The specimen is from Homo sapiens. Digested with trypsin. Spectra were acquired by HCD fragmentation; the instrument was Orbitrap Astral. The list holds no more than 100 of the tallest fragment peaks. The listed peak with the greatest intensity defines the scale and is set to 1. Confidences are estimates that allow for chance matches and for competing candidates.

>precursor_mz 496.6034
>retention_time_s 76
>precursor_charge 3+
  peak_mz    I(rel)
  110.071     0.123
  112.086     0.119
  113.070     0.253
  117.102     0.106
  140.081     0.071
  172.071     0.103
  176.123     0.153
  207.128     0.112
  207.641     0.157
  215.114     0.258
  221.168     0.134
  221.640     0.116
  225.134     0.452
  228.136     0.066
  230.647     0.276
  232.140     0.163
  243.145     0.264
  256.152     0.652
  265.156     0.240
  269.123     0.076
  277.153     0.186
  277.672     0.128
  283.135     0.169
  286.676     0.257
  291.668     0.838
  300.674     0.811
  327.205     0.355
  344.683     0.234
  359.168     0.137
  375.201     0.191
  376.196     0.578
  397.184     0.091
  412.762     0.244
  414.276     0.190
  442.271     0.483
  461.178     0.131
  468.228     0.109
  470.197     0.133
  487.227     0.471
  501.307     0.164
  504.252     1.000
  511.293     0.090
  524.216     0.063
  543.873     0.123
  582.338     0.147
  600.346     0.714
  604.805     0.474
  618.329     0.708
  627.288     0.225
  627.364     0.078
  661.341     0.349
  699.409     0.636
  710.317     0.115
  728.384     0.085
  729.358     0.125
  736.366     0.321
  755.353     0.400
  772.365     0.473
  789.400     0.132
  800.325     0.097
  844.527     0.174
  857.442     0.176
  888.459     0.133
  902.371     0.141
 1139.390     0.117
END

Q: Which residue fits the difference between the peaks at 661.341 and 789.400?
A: Observed difference: 128.059. Matching residue: glutamine (Q). Residue mass: 128.059.

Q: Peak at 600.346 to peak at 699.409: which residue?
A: gap=99.063; residue=valine (V); residue mass=99.068

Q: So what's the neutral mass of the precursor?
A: 1486.788 Da, obtained as 3 × (m/z − 1.00728).

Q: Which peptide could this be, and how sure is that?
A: [TMTpro]-HSAVQR[Deamidated]QGSGR (highly likely, 90%)

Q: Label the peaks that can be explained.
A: 232.14: y2 | 376.20: y4 | 504.25: y5 | 661.34: y6 | 789.40: y7 | 888.46: y8 | 442.27: b1 | 221.64: b1^2 | 265.16: b2^2 | 600.35: b3 | 300.67: b3^2 | 699.41: b4 | 215.11: y2-NH3 | 359.17: y4-NH3 | 487.23: y5-NH3 | 772.37: y7-NH3 | 511.29: b2-H2O | 256.15: b2-H2O^2 | 582.34: b3-H2O | 291.67: b3-H2O^2 | 414.28: a1 | 501.31: a2 | 110.07: imm H | 112.09: imm R-NH3

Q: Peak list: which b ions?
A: b1, b2, b3 and b4.